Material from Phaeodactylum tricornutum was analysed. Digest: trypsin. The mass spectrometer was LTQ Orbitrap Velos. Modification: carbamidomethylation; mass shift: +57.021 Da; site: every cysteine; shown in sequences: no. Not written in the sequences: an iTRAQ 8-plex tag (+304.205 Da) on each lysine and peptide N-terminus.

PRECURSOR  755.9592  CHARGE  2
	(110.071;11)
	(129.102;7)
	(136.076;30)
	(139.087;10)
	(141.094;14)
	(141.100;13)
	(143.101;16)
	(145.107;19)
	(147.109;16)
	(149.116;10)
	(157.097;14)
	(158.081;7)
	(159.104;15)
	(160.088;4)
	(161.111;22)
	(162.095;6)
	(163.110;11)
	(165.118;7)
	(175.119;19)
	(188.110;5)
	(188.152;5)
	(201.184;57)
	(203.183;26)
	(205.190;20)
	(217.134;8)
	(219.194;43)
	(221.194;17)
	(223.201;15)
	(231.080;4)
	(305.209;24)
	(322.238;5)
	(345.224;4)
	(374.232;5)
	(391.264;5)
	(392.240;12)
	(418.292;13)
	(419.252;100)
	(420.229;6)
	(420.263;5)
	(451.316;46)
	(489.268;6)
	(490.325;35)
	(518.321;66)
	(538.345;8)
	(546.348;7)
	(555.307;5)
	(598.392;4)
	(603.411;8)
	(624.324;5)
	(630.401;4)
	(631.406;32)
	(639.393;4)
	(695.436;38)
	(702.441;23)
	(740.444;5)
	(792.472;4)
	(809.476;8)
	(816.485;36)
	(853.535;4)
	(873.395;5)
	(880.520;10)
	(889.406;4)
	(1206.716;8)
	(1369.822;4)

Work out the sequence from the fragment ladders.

Given a precursor m/z of 755.9592 and a charge of 2+, the neutral mass equals 1509.904 Da.

With water plus a proton (19.018) as the starting point, the y ladder from the C-terminus reads:
y1 451.316: +432.298 = K(+304.21)
y3 695.436: +244.120 = maybe F + P, or L/I + M; order not shown
y4 809.476: +114.040 = N
y5 880.520: +71.044 = A
Interval from the last y ion to the full peptide (MH+): 630.39 = residues left unassigned

The b ladder begins at 1.007 (a proton) and is read from the N-terminus:
b1 419.252: +418.245 = N with the terminal +304.21
b2 518.321: +99.069 = V
b3 631.406: +113.085 = L/I
b4 702.441: +71.035 = A
b5 816.485: +114.044 = N
Remaining mass between the last b ion and MH+ - H2O: 676.42 = residues left unassigned

Together the steps give NVLAN{244.120}K, with each open stretch written as its mass. Mass does not tell L from I, so L stands for either.

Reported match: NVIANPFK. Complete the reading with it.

244.120 Da is PF, whose residues add up to 244.121.
Calculated mass 1509.913 Da; observed 1509.904 Da.

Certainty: secure, 99%
Peak annotations:
  305.21 intact tag
  419.25 b1
  451.32 y1
  490.33 a2
  518.32 b2
  603.41 a3
  631.41 b3
  695.44 y3
  702.44 b4
  809.48 y4
  816.49 b5
  880.52 y5